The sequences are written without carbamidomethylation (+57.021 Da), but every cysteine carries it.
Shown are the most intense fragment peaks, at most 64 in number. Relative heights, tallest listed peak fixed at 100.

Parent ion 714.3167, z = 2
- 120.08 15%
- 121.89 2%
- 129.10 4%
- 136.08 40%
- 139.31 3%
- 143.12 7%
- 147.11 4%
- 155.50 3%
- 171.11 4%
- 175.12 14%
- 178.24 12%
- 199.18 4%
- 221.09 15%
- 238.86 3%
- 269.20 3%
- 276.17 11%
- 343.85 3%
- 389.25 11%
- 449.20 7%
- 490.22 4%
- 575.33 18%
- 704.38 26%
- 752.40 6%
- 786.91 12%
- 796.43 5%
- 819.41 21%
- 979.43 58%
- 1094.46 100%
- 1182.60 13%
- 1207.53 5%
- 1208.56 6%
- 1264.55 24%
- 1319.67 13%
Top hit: YGIDCDEWLTR, probability 0.99
Explained intensity: 77%
Protein match: phosphoinositide 5-phosphatase (LOC113497272, A0A7E5VW39)
Position in protein: 174-184
Observed mass: 1426.619 Da
Ion assignments: 136.08 = imm(Y) | 143.12 = internal GI-CO | 171.11 = internal GI | 175.12 = y1 | 221.09 = b2 | 276.17 = y2 | 389.25 = y3 | 449.20 = b4 | 490.22 = y7^2 | 575.33 = y4 | 704.38 = y5 | 819.41 = y6 | 979.43 = y7 | 1094.46 = y8 | 1207.53 = y9 | 1264.55 = y10

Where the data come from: Organisms in this study: Spodoptera frugiperda and Trichoplusia ni. Recorded for this sample: strain: High Five; material: cells; extract: tryptic peptides, high pH reversed-phase prefractionated; method: MaxQuant Andromeda peak list, HCD FTMS. Digestion protease: trypsin. The peak lists were processed by MaxQuant, which moves fragments of known charge to their 1+ m/z.